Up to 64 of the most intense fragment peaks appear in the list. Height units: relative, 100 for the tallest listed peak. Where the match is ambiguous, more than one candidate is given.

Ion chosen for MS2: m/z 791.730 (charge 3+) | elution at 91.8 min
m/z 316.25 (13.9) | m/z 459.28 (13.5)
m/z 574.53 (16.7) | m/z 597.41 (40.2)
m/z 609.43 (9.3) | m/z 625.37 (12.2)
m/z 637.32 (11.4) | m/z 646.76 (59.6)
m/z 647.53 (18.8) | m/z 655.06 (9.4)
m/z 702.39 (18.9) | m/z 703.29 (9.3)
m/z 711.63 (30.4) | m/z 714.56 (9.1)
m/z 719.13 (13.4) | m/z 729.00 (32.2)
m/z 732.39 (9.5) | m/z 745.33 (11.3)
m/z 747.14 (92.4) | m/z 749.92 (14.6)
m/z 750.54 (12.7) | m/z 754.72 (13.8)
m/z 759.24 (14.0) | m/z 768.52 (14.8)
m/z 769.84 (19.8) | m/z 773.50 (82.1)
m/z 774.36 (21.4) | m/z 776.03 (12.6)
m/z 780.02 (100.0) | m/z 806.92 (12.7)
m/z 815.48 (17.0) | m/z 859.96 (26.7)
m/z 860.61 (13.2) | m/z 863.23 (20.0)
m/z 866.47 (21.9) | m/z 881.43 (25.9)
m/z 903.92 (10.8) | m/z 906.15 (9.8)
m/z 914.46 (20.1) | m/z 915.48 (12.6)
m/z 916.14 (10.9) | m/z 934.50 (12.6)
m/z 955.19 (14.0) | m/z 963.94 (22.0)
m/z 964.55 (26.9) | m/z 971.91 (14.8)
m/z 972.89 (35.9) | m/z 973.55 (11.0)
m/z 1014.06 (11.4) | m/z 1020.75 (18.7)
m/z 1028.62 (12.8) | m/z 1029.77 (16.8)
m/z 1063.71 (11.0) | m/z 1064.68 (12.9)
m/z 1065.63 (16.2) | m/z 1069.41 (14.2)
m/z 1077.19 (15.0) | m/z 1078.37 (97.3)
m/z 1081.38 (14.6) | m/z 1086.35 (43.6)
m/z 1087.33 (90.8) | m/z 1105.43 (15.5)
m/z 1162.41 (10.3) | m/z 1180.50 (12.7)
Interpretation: SLDLDSIIAEVKAQYEDIAQK, carrying an aluminium ion in place of three protons (+23.958 Da) at an undetermined site
P(correct): 90%
Species: Homo sapiens
Neutral mass: 2372.168 Da
Assigned peaks: 316.25: b3, 459.28: y4, 597.41: y10^2, 637.32: b6-H2O, 646.76: y11^2, 655.06: b12^2 or b6, 711.63: y12^2, 747.14: y13^2, 754.72: b14^2, 768.52: b7, 859.96: y15^2, 866.47: y7, 881.43: b8, 934.50: b9-H2O, 972.89: y17^2, 1029.77: y18^2, 1065.63: y9, 1081.38: b10, 1087.33: y19^2, 1180.50: b11

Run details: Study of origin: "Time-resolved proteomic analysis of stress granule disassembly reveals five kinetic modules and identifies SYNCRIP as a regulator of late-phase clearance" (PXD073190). Organism: Homo sapiens. Sample conditions: strain: HEK293T; material: stress granule cores (cells); genotype: Halo-FLAG-G3BP1 expression; treatment: sodium arsenite stress then recovery, VL1 UV crosslinking; dose: 300 µM arsenite, 30 min; extract: anti-FLAG immunoprecipitation of G3BP1-proximal proteins. Digestion was done with trypsin. The instrument in this experiment was LTQ Orbitrap; ions were fragmented by CID. MS2 resolution: low (0.5 m/z tolerance).